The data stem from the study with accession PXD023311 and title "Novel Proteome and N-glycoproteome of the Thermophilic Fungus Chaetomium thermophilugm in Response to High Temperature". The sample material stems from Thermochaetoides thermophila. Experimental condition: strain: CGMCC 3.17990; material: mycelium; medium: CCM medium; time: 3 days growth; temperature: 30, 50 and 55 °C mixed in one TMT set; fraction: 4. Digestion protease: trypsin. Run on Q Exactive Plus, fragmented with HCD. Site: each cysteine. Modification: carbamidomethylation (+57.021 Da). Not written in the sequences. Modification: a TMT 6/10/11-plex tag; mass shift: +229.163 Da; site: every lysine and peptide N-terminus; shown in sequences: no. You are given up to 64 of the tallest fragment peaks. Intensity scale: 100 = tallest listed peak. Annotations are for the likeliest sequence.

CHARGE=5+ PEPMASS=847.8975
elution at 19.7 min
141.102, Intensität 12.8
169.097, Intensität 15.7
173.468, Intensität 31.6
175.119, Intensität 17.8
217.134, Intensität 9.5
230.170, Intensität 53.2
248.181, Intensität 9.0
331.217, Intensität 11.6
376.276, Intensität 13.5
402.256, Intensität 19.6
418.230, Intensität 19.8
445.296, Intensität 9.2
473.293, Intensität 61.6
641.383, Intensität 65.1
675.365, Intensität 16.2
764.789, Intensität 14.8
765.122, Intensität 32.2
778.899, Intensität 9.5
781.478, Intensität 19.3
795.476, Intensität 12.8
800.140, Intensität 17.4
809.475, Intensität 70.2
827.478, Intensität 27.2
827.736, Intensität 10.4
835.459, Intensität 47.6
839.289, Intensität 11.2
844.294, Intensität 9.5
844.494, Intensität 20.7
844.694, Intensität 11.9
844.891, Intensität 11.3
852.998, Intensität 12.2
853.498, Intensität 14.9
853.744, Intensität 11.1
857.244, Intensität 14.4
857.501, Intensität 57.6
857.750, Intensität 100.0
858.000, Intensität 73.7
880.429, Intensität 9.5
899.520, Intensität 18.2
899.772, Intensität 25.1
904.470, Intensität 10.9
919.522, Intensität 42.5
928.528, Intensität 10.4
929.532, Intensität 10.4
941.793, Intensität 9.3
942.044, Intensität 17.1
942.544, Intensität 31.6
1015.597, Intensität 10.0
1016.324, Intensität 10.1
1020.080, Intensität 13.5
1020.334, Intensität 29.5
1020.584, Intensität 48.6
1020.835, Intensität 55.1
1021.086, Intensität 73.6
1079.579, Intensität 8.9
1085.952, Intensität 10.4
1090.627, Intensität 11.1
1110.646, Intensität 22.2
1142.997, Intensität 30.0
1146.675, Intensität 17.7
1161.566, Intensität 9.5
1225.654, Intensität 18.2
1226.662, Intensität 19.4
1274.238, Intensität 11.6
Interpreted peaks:
m/z 175.119: y1
m/z 230.170: cleaved tag
m/z 331.217: b1
m/z 402.256: b2
m/z 445.296: a3
m/z 473.293: b3
m/z 641.383: b5
m/z 764.789: y18^3+
m/z 765.122: y18^3+ isotope
m/z 781.478: a7
m/z 800.140: b18^3+
m/z 809.475: b7
m/z 827.478: y8
m/z 844.294: precursor-H2O^5+
m/z 844.494: precursor-NH3^5+
m/z 844.694: precursor-NH3^5+ isotope
m/z 844.891: precursor-NH3^5+ 2nd isotope
m/z 919.522: y16^2+
m/z 928.528: y9
m/z 929.532: y9 isotope
m/z 1021.086: b17^2+
m/z 1110.646: y26^3+
m/z 1142.997: y27^3+
m/z 1146.675: y18^2+
m/z 1225.654: y12
m/z 1226.662: y12 isotope
m/z 1274.238: y21^2+
Leading candidate: TAAPAPAPPKQEAPASPKPASKPAETPAVTLGNR
Assignment confidence: very likely
Other candidates: none
Modifications: only the fixed ones | Molecular formula: C178[13C]16H320N46[15N]4O54 | Mass error: +6.2 ppm | Intensity explained: 47% | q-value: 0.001 | Taxon: Chaetomium thermophilum | Stretches of unproven order: P4-A5, P6-A7, P9-A13, P14-S16, P19-K22, P23-E25, P27-N33